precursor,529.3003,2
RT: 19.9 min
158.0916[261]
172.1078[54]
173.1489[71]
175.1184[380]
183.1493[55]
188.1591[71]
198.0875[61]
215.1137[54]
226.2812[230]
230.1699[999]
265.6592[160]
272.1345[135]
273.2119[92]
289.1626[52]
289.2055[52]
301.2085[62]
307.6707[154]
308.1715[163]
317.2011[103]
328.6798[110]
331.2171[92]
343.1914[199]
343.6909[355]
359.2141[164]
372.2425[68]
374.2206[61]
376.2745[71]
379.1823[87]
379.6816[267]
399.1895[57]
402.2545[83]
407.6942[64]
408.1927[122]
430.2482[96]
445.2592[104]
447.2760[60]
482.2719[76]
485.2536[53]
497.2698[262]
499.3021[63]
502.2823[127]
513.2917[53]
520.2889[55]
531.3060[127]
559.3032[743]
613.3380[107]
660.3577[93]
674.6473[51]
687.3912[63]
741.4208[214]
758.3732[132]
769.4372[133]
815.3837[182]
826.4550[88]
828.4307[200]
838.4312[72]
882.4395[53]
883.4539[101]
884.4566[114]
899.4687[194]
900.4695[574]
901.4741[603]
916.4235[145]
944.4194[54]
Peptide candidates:
1) [+229.1629]-SGAGGPLGGR, secure, 99%
Molecular formula: C41[13C]4H77N14[15N]O14; Precursor mass error: -1.7 ppm; Explained intensity: 37%; Cleavages seen: 8 of 9; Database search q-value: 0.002; Taxon: Homo sapiens; Precursor neutral mass: 1056.586 Da
Fragment assignments: 175.1184 is y1 | 289.1626 is y3 | 499.3021 is y5 | 613.3380 is y7 | 317.2011 is b1 | 374.2206 is b2 | 445.2592 is b3 | 502.2823 is b4 | 559.3032 is b5 | 769.4372 is b7 | 826.4550 is b8 | 158.0916 is y1-17 | 215.1137 is y2-17 | 272.1345 is y3-17 | 482.2719 is y5-17 | 289.2055 is a1 | 531.3060 is a5 | 520.2889 is parent-18^2 | 230.1699 is tag ion

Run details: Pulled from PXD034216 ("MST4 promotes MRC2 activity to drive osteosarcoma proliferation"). Species sampled: Homo sapiens. Sample details: strain: SaOS-2; material: osteosarcoma cells; tmt mix: MST4 overexpression and empty vector control, three replicates each. Protein cleavage by trypsin. Spectra from Orbitrap Fusion, fragmentation method HCD.